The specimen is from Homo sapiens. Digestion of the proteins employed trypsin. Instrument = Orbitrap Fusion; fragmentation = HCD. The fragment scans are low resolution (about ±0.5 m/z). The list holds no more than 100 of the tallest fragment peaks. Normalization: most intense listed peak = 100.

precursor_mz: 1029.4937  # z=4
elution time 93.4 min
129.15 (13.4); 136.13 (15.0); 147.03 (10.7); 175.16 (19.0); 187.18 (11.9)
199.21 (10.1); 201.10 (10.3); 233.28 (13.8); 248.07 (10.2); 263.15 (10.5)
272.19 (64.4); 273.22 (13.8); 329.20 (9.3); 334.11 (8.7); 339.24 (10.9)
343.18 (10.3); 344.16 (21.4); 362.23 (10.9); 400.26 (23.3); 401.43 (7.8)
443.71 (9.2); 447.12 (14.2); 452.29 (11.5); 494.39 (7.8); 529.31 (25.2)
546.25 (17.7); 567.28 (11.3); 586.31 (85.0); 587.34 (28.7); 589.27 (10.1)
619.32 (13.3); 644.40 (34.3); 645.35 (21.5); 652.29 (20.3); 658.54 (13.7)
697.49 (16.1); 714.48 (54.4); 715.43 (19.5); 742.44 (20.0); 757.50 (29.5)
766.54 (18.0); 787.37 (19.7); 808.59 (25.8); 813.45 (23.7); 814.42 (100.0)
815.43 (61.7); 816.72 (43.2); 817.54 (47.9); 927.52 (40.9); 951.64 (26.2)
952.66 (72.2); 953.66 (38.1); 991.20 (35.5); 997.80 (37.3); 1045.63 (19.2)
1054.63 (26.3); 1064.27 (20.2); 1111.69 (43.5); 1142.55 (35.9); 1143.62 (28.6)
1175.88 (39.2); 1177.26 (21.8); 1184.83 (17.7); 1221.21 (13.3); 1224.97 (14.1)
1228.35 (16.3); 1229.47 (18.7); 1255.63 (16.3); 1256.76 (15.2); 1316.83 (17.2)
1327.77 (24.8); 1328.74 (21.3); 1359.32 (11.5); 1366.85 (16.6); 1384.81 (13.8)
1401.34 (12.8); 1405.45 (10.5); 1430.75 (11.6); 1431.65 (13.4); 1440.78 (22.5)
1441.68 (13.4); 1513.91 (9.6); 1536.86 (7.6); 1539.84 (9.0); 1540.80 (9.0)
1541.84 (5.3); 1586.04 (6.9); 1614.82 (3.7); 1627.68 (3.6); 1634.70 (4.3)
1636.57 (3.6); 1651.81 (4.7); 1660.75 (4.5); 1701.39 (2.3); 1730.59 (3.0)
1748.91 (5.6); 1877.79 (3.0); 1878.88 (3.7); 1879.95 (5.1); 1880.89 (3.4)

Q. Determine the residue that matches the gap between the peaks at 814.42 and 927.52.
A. A gap of 113.10 fits leucine or isoleucine (L/I), residue mass 113.08.

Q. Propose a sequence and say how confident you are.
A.
1. ASHNELPHTELSSQTPYTLNFSFEELNTLGLDEGAPR (0.99)

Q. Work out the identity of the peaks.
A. 136.13 imm. Y; 175.16 y1; 272.19 y2; 343.18 y3; 400.26 y4; 401.43 y4 isotope; 443.71 b8++; 494.39 b9++; 529.31 y5; 644.40 y6; 652.29 b6; 757.50 y7 or y14++; 766.54 b14++; 814.42 y8; 815.43 y8 isotope; 816.72 b15++; 927.52 y9; 997.80 b18++; 1142.55 y11; 1143.62 y11 isotope; 1175.88 b21-H2O++; 1184.83 b21++ or y21-H2O++; 1228.35 b22++; 1229.47 b11; 1255.63 y12; 1256.76 y12 isotope; 1384.81 y13; 1430.75 b25++; 1513.91 y14; 1614.82 b15-H2O; 1660.75 y15

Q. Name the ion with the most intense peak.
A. What appears at m/z 814.42 is y8, namely the last 8 residues (GLDEGAPR), charge 1+.

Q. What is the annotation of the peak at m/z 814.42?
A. What appears at m/z 814.42 is y8, namely the last 8 residues (GLDEGAPR), charge 1+.